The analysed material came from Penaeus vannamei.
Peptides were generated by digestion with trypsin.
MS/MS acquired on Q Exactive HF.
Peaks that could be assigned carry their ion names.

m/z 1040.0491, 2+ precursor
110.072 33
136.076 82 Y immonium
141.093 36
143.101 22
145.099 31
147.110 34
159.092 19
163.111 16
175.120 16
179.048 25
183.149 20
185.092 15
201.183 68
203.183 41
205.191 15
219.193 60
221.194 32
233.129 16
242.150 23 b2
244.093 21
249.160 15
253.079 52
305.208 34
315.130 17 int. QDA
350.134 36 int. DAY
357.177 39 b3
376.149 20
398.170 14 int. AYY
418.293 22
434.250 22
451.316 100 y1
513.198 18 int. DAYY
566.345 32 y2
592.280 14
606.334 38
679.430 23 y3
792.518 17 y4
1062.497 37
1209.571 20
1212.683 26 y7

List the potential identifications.
LQDAYYIYQELLDK(itraq8)
Probability: 0.99
Competing matches: n/a

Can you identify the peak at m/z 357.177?
m/z 357.177 corresponds to b3, i.e. the first 3 residues (LQD), charge 1+.

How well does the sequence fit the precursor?
Since the calculated m/z is 1040.0512, the error works out to -2.0 ppm.

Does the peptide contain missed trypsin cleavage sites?
No missed cleavages.